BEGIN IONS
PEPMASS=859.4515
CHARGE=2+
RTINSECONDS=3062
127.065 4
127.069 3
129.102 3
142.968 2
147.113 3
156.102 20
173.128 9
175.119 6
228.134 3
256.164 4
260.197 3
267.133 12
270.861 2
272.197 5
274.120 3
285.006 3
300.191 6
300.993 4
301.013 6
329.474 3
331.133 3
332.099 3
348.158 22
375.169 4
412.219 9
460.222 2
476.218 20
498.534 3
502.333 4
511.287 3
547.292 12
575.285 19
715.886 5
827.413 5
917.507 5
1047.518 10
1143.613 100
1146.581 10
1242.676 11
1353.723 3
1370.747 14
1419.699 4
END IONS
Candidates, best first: {"K(+72.02)M(+15.99)QVPEQTWTIIR": "75%"}
Observed mass: 1716.888 Da
Interpreted peaks: 1143.613: y9+, 348.158: b2+, 476.218: b3+, 575.285: b4+, 1370.747: y11+, 547.292: a4+, 1242.676: y10+, 173.128: a1+, 412.219: b3-CH4SO+, 175.119: y1+, 917.507: y7+, 502.333: y4+, 375.169: int. M(+15.99)QV, 511.287: b4-CH4SO+, 1353.723: y11-NH3+, 331.133: b2-NH3+, 228.134: int. QV

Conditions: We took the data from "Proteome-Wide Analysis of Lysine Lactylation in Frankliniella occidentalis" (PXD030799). Sampled organism(s): Frankliniella sp. BIOUG14947-G11. Conditions of this sample: material: whole insect; extract: anti-lactyllysine immunoaffinity enrichment. The peptides result from digestion with trypsin. MS/MS on Q Exactive HF, fragmentation by HCD.